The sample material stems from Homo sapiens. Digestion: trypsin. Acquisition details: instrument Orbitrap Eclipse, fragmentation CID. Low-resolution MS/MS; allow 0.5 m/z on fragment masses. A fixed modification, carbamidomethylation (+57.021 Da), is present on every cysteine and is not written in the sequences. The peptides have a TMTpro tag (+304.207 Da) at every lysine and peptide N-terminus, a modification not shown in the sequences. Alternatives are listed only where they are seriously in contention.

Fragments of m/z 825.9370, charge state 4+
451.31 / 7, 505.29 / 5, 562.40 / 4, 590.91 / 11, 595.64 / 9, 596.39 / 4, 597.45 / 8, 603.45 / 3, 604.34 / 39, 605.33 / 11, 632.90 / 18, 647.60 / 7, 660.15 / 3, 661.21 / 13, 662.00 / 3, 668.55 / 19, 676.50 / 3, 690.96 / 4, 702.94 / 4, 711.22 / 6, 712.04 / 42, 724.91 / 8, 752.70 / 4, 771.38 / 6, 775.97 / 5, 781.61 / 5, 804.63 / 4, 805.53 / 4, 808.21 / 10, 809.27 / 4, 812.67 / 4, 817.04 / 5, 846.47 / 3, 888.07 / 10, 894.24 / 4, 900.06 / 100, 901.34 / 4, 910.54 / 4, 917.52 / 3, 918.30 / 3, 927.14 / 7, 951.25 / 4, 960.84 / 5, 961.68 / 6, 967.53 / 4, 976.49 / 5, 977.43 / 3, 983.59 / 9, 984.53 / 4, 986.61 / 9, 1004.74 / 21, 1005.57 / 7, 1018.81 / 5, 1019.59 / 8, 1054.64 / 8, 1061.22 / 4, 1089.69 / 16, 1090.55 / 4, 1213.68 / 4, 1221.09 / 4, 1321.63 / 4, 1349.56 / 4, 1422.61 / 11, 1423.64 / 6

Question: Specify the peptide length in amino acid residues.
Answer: Length: 24 residues.

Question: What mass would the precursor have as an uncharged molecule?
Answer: It is 3299.719 Da, since (m/z − 1.00728) × 4 gives that value.

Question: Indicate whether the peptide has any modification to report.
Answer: None.

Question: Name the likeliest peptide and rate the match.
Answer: TVVPCDFGLSTEEILAADDKELNR, 0.99

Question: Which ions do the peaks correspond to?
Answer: 505.29 is b(2), 590.91 is b(8)^2, 604.34 is b(3), 605.33 is b(3) M+1, 632.90 is y(8)^2, 668.55 is y(9)^2, 724.91 is y(10)^2, 808.21 is y(19)-H2O^3, 900.06 is y(21)^3, 910.54 is y(13)^2, 976.49 is b(6), 977.43 is b(6) M+1, 983.59 is b(15)^2, 1004.74 is y(15)^2, 1054.64 is b(17)^2, 1061.22 is y(16)^2, 1089.69 is y(17)^2

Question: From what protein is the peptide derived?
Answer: Protein KRI1 homolog (KRI1, Q8N9T8), residues 527 to 550.